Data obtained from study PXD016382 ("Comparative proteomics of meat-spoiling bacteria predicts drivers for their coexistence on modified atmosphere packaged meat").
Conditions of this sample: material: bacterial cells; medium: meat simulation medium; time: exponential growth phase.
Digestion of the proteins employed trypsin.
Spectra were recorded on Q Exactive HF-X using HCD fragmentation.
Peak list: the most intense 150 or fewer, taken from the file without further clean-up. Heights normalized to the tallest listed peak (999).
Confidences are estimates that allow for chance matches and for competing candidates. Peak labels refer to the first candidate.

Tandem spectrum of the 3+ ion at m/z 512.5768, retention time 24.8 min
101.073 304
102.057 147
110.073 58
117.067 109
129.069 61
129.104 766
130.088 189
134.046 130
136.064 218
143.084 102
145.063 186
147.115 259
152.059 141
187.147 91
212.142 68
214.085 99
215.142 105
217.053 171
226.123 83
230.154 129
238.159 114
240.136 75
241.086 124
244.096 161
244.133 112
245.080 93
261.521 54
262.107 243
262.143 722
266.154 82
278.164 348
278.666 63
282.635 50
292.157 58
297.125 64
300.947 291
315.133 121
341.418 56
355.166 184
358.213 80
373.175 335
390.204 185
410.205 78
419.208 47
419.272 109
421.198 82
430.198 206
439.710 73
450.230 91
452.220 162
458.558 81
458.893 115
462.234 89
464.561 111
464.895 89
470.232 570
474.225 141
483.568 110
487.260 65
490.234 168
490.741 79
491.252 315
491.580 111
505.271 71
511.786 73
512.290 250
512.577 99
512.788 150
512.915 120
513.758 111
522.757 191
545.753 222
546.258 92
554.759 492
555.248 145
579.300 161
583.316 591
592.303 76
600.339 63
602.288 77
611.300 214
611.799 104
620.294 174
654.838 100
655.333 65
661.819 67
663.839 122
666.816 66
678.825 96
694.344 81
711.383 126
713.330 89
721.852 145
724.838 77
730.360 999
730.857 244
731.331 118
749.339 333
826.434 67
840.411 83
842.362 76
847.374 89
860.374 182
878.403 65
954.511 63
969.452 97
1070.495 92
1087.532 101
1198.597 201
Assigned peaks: y1 +K (147.115); y2 +D (262.143); y4 +PD (474.225); y7 2+ +TM[Oxidation]R (439.710); y8 2+ +T (490.234); y9 2+ +E (554.759); y10 2+ +I (611.300); y11 2+ +T (661.819); y12 3+ +S[Dehydrated] (464.561); y13 2+ +G (724.838); y13 3+ (483.568); b2 +SG (145.063); b3 +S[Dehydrated] (214.085); b4 +T (315.133); y1-H2O (129.104); y1-NH3 (130.088); y2-H2O (244.133); y9-CH4SO 2+ (522.757); y9-H2O 2+ (545.753); y10-CH4SO 2+ (579.300); y10-H2O 2+ (602.288); b4-H2O (297.125); b5-H2O (410.205); a2 (117.067); precursor 3+ (512.577); immonium E (102.057); y12 3+ 13C (464.895); precursor 3+ 13C (512.915); y9-H2O 2+ 13C (546.258); y10 2+ 13C (611.799)
Match: SGS[Dehydrated]TIETTM[Oxidation]RPDDK
Reliability: moderate
Lower-ranked matches: SGST[Dehydrated]IETTM[Oxidation]RPDDK (very weak)
Protein: Elongation factor P (efp, A0A1D2LCJ3); Location: 46-59